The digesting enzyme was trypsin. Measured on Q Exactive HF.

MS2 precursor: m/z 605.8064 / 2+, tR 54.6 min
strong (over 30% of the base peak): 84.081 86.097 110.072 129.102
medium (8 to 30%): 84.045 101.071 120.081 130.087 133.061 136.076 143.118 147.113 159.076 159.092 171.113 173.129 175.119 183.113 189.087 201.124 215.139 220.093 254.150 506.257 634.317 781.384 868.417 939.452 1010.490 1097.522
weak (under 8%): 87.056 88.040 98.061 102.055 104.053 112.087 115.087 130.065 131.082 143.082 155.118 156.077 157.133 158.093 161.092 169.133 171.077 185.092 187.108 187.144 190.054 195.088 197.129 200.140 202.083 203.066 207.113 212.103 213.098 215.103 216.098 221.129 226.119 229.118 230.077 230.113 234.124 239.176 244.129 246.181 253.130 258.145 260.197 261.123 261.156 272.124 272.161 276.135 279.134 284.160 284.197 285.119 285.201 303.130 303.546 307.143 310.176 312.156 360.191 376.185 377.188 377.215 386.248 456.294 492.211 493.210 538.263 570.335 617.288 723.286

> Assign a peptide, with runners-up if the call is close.
1. LSAASFQETTR (near certain, 99%)

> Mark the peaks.
imm. E-H2O = 84.045, imm. L/I = 86.097, imm. Q = 101.071, imm. E = 102.055, imm. R-NH3 = 112.087, imm. F = 120.081, y1-NH3 = 158.093, a2 = 173.129, y1 = 175.119, b2-H2O = 183.113, b2 = 201.124, internal SAA-H2O = 212.103, internal SAA = 230.113, b3-H2O = 254.150, b3 = 272.161, y3-NH3 = 360.191, y3 = 377.215, internal SFQE = 492.211, y4 = 506.257, y5-NH3 = 617.288, y5 = 634.317, y6 = 781.384, y7 = 868.417, y8 = 939.452, y9 = 1010.490, y10 = 1097.522

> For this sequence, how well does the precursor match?
Theoretical m/z 605.8068; mass error -0.6 ppm.

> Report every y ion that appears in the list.
y1, y3, y4, y5, y6, y7, y8, y9 and y10.

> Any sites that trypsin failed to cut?
No.

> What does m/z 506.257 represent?
m/z 506.257, ion y4, the last 4 residues (ETTR), charge 1+.